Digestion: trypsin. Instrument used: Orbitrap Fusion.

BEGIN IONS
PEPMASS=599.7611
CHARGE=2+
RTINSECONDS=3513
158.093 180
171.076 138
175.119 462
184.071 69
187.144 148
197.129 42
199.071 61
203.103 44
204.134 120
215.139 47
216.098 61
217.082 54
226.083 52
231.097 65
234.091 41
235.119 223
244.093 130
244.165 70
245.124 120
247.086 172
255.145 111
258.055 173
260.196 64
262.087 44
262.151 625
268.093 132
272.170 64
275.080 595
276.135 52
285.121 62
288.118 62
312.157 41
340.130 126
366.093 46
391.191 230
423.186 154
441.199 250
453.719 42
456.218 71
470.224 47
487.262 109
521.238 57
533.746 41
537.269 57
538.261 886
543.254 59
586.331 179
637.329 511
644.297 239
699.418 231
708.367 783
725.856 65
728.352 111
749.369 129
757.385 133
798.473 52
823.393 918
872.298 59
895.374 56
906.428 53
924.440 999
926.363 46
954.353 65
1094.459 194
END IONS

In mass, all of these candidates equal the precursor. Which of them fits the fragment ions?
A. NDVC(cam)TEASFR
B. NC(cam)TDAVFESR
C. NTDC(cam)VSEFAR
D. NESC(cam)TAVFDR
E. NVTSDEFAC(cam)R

Answer: B
Matched ions (b and y): 1 for A, 9 for B, 3 for C, 3 for D and 1 for E.

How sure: 99%
Annotated peaks:
* 924.440 = y(8)
* 823.393 = y(7)
* 538.261 = y(4)
* 708.367 = y(6)
* 262.151 = y(2)
* 275.080 = b(2)
* 637.329 = y(5)
* 175.119 = y(1)
* 391.191 = y(3)
* 158.093 = y(1)-NH3
* 258.055 = b(2)-NH3
* 247.086 = a(2)
* 245.124 = y(2)-NH3
* 288.118 = internal TDA
* 199.071 = internal TD-H2O
* 521.238 = y(4)-NH3
* 217.082 = internal TD
* 906.428 = y(8)-H2O
* 262.087 = internal C(cam)T
* 453.719 = y(8)-H2O^2
* 234.091 = internal C(cam)T-CO